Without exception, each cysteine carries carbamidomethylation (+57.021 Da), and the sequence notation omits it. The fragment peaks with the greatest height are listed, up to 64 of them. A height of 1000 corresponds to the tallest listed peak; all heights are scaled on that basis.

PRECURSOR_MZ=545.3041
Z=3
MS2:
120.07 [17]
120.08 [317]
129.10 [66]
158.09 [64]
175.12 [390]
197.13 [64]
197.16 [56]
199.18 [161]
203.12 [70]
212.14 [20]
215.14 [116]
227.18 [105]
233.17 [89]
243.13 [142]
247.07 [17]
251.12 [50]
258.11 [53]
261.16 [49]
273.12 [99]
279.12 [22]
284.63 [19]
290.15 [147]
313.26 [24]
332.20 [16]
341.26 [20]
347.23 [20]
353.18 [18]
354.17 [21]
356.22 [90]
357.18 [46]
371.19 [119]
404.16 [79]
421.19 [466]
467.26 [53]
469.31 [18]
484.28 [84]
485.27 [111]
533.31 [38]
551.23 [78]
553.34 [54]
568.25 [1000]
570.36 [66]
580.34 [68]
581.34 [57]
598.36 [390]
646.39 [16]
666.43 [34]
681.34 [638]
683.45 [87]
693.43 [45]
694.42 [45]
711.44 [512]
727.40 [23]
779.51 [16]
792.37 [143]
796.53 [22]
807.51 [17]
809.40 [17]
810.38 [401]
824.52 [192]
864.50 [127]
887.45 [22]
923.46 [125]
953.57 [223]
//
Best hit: KVQEILLQ[Deamidated]IFMDR (99%)
Mods: deamidation on Q8
Molecular formula: C74H124N18O21S
Precursor mass error: -0.3 ppm
Observed mass: 1632.890 Da
Order taken from the database: K1-E4
Explained peaks: 568.25 = y4, 681.34 = y5, 711.44 = b6, 421.19 = y3, 810.38 = y6, 598.36 = b5, 175.12 = y1, 120.08 = imm F, 953.57 = b8, 824.52 = b7, 199.18 = internal IL-CO, 290.15 = y2, 792.37 = y6-H2O, 243.13 = internal EI, 923.46 = y7, 371.19 = internal QEI, 215.14 = internal EI-CO, 485.27 = b4, 227.18 = internal IL, 273.12 = y2-NH3, 356.22 = internal EIL, 233.17 = internal IF-CO, 683.45 = a6, 484.28 = internal QEIL, 404.16 = y3-NH3, 551.23 = y4-NH3, 580.34 = b5-H2O, 570.36 = a5, 158.09 = y1-NH3, 467.26 = b4-H2O, 258.11 = internal QE, 251.12 = internal FM-CO, 261.16 = internal IF, 357.18 = internal VQE, 694.42 = b6-NH3, 693.43 = b6-H2O, 796.53 = a7, 279.12 = internal FM, 284.63 = y4^2, 353.18 = internal QEI-H2O, 247.07 = internal MD

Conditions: Sample origin: Xenopus tropicalis. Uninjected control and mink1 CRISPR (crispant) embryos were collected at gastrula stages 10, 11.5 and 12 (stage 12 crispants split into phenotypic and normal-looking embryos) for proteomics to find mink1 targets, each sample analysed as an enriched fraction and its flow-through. Conditions of this sample: material: whole embryo lysate, soluble fraction; genotype: mink1 crispant; treatment: Cas9 with mink1 sgRNA injection; time: stage 12. Run on LTQ Orbitrap Elite.